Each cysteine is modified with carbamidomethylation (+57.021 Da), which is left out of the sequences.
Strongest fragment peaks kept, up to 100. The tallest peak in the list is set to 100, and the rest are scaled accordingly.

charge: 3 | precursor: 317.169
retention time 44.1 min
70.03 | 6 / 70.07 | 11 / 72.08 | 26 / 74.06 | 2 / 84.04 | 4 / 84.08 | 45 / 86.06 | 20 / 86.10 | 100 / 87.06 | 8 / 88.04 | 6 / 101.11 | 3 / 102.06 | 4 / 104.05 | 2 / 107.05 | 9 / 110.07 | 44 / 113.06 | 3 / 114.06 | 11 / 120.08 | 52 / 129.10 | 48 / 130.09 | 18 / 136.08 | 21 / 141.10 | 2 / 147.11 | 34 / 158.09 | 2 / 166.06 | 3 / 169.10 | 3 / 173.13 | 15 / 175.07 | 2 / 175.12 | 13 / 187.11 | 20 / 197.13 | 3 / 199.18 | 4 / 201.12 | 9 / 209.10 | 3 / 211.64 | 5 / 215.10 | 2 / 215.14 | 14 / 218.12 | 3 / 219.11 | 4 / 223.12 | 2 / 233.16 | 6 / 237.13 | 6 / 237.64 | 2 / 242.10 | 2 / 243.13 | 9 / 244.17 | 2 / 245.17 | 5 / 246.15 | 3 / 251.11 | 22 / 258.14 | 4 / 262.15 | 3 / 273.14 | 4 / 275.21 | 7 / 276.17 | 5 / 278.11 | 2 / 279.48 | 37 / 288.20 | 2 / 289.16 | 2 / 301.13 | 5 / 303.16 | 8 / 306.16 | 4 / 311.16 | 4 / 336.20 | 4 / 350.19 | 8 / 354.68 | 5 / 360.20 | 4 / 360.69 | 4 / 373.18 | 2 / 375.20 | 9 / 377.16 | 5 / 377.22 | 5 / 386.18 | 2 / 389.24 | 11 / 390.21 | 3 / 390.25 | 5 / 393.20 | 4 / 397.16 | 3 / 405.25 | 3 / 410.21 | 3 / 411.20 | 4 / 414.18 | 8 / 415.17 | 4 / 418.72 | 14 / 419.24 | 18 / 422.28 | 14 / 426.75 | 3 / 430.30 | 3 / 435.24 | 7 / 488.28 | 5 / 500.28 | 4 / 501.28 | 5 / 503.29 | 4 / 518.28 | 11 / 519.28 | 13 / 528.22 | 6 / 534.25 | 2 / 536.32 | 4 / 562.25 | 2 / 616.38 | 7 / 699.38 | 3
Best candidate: [Acetyl]-AHYNFKK
Chance of being right: 99%
Formula: C45H64N12O11 | Theoretical neutral mass: 948.4818 Da | Bond coverage: 6 of 6 | Taxon: Homo sapiens | Neutral mass: 948.485 Da | Residues the ladder does not order: none
Fragment annotation:
120.08 Imm-F
129.10 y_1-H2O
84.08 Imm-K-NH3
110.07 Imm-H
279.48 y_6+++
147.11 y_1
251.11 b_2
136.08 Imm-Y
86.06 a_1
130.09 y_1-NH3
418.72 y_6++
422.28 y_3
114.06 b_1
87.06 Imm-N
414.18 b_3
350.19 y_5++
275.21 y_2
528.22 b_4
211.64 y_3++
536.32 y_4
415.17 internal HYN
311.16 prec-H2O+++
410.21 y_6-NH3++
101.11 Imm-K
699.38 y_5
405.25 y_3-NH3
223.12 a_2
74.06 y_1++
386.18 a_3

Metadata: This sample is of Homo sapiens origin. The sample: material: glioblastoma cell line cells. Note that fragmentation was by HCD.